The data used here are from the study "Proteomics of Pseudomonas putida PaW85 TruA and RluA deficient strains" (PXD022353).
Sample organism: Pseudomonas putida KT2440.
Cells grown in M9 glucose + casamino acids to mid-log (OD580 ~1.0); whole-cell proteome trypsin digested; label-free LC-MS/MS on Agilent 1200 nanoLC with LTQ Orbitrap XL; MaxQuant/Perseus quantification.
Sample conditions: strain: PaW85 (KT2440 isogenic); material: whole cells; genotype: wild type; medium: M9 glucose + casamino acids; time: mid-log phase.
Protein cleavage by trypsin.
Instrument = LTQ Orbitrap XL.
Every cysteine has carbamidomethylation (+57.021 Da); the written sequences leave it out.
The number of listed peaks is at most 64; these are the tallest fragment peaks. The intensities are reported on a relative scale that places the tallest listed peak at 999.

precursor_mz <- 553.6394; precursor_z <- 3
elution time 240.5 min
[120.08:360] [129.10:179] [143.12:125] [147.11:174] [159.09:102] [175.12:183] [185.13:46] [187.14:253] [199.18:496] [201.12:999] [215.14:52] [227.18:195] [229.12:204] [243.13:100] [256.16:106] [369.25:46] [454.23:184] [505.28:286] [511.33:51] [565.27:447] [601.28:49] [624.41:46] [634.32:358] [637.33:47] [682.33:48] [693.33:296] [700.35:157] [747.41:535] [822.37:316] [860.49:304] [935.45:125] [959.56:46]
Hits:
1) DLTAAEVVLLEMQVK	firm
Modified residues: none
Formula: C73H127N17O24S
Neutral mass: 1657.896 Da
Order not fixed by the main ion series: D1-L2, T3-E6, M12-V14
Marked peaks:
  129.10 y1-H2O
  147.11 y1
  187.14 int LT-CO
  199.18 int LL-CO
  201.12 a2
  215.14 int LT
  227.18 int LL
  229.12 b2
  243.13 int LE
  454.23 b5-H2O
  505.28 y4
  601.28 b6
  634.32 y5
  682.33 b7-H2O
  700.35 b7
  747.41 y6
  860.49 y7
  959.56 y8